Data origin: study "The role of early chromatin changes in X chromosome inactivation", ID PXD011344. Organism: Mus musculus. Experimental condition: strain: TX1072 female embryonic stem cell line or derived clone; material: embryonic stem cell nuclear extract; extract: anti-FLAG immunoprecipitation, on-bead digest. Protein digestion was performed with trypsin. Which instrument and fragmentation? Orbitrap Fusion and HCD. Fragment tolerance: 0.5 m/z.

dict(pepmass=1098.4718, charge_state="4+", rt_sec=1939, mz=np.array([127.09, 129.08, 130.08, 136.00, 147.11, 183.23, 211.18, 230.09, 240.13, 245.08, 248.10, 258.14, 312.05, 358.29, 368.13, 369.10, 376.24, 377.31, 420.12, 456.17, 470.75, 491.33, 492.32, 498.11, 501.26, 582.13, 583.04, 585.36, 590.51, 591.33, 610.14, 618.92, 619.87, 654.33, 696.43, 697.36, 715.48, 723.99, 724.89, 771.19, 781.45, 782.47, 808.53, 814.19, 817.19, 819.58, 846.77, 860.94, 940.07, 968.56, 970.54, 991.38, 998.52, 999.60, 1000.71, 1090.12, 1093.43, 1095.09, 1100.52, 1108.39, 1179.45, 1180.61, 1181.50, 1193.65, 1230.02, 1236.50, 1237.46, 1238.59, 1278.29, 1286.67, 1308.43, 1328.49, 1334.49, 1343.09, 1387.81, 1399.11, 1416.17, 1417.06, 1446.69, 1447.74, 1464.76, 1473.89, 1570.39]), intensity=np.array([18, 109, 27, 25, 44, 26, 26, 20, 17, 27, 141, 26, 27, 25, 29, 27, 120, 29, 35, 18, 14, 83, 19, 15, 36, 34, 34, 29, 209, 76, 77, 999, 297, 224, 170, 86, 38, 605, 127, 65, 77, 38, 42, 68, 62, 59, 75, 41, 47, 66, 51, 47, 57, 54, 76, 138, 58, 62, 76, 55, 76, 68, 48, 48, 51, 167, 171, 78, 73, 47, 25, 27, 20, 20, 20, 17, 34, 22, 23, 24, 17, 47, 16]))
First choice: QEKPVNGEDKGDSGVDTQNSEGNADEEDPLGPNC[Trioxidation]YYDKTK, 85%
Mods: trioxidation on C34
Molecular formula: C178H272N50O78S
Monoisotopic mass: 4389.8575 Da
Precursor mass error: +0.1 ppm
Protein: Protein LSM14 homolog A (Lsm14a, Q8K2F8)
Protein positions: 327-366
Observed mass: 4389.858 Da
Order not fixed by the main ion series: Q1-E2, K3-N6, G7-N23, A24-D25, P29-L30, P32-Y35
Peak annotations: 129.08 is y1-H2O | 136.00 is imm Y | 147.11 is y1 | 248.10 is y2 | 258.14 is b2 | 368.13 is b3-H2O | 376.24 is y3 | 491.33 is y4 | 492.32 is y4 13C | 590.51 is y9^2 | 618.92 is y10^2 | 654.33 is y5 | 696.43 is b6 | 697.36 is b6 13C | 723.99 is y12^2 | 781.45 is y13^2 | 1179.45 is y9 | 1180.61 is y9 13C | 1193.65 is b23^2 | 1236.50 is y10 | 1286.67 is b25^2 | 1446.69 is y12 | 1447.74 is y12 13C